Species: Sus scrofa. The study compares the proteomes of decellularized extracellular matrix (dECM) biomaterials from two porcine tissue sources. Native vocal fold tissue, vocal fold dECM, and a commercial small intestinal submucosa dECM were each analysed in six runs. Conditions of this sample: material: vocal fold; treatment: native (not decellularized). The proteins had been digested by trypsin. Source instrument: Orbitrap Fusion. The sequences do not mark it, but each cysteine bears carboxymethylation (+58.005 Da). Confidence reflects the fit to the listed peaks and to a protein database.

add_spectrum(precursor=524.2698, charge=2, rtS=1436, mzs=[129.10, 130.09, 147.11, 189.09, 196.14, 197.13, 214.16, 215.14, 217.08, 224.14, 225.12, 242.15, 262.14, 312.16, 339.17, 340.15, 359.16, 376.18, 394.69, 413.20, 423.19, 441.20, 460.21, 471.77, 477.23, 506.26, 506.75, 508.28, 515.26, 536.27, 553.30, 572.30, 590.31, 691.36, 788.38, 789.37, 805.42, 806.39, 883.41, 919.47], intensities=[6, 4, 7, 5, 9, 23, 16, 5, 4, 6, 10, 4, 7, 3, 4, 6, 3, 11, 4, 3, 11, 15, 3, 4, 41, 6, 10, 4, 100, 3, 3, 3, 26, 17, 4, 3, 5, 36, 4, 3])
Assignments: 147.11 -> y1 +K; 262.14 -> y2 +D; 376.18 -> y3 +N; 477.23 -> y4 +T; 590.31 -> y5 +L; 691.36 -> y6 +T; 806.39 -> y7 +D; 919.47 -> y8 +L; 242.15 -> b2 +QL; 129.10 -> y1-H2O; 130.09 -> y1-NH3; 359.16 -> y3-NH3; 460.21 -> y4-NH3; 572.30 -> y5-H2O; 788.38 -> y7-H2O; 789.37 -> y7-NH3; 394.69 -> y7-H2O²⁺; 224.14 -> b2-H2O; 225.12 -> b2-NH3; 339.17 -> b3-H2O; 340.15 -> b3-NH3; 441.20 -> b4-NH3; 553.30 -> b5-H2O; 883.41 -> b8-H2O; 214.16 -> a2; 515.26 -> prec-H2O²⁺; 189.09 -> int. DT-CO; 197.13 -> int. TL-H2O; 215.14 -> int. TL; 217.08 -> int. DT
Suggested sequence: QLDTLTNDK, 99%
Modified residues: none | Precursor error: +0.6 ppm | Intensity explained: 87% | Bond coverage: 8 of 8 | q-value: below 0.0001